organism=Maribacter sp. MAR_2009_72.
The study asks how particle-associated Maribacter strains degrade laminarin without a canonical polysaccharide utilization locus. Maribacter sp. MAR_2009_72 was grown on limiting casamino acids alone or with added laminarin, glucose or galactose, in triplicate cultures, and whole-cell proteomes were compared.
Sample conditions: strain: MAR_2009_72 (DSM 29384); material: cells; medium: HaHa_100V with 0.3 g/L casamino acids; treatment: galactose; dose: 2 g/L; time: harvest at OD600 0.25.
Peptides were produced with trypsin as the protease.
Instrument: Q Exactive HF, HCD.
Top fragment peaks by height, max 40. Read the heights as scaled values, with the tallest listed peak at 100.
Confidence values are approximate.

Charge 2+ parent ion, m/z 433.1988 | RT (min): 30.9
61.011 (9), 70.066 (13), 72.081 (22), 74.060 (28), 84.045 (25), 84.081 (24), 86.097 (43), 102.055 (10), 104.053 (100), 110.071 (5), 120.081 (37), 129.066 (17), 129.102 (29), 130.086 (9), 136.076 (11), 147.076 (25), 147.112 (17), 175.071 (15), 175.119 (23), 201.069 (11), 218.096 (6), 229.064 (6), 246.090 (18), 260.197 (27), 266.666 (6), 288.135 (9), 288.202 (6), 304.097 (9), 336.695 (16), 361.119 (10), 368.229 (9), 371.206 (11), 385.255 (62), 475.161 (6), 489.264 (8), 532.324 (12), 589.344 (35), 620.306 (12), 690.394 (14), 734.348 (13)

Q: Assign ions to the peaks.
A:
ion	m/z
M immonium	104.05
L/I immonium	86.10
y1-H2O	129.10
y2	260.20
K-NH3 immonium	84.08
b2	246.09
y1	147.11
y6	734.35
y5	620.31
internal MND	361.12
y1-NH3	130.09
y4	489.26
b2-NH3	229.06
internal NMND	475.16
a2	218.10

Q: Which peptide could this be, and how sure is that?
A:
1) MNMNDLK, 99%
Likely co-fragmented peptide: SSTGFPIR [z=2] - b2 175.07, y1 175.12, y2 288.20, y3 385.26, y4 532.32, y5 589.34, y6 690.39